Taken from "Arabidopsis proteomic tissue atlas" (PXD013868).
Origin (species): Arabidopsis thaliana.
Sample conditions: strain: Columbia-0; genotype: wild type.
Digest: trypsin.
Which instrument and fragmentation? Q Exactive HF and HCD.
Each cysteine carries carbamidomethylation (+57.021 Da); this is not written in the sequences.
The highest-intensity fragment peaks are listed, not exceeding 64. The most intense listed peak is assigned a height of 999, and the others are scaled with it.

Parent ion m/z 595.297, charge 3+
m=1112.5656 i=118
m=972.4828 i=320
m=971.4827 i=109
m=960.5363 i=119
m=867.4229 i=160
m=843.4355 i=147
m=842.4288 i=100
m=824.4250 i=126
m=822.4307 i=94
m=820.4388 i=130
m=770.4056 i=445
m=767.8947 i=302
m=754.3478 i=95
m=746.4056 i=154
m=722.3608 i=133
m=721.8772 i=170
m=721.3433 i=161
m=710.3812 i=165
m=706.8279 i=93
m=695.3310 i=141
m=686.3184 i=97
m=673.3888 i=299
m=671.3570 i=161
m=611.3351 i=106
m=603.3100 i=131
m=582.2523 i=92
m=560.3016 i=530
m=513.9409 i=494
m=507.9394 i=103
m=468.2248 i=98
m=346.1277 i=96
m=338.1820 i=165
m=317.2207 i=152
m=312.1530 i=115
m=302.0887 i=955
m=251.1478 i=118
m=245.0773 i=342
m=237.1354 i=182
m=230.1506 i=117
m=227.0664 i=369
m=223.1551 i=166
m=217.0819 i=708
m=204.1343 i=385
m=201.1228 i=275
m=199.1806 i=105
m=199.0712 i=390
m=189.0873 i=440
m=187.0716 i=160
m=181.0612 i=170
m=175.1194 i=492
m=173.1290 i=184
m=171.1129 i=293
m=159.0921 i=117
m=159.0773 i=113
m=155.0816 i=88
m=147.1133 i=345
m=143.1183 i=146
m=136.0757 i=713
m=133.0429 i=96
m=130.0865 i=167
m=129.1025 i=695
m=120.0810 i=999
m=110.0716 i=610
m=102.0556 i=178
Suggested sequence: EDPTTKYEFLNELGK (very strong, 99%)
Modified residues: none
Molecular formula: C80H122N18O28
Intensity explained: 45%
Observed mass: 1782.869 Da
Residues the ladder does not order: E1-D2, T5-K6, Y7-F9, N11-E12
Assignments:
y1: 147.1133
y2: 204.1343
y3: 317.2207
y5: 560.3016
y6: 673.3888
y9: 1112.5656
y11^2+: 671.3570
y12^2+: 721.8772
y13^2+: 770.4056
y13^3+: 513.9409
b2: 245.0773
y1-18: 129.1025
y1-17: 130.0865
b2-18: 227.0664
a1: 102.0556
a2: 217.0819
immonium F: 120.0810
immonium Y: 136.0757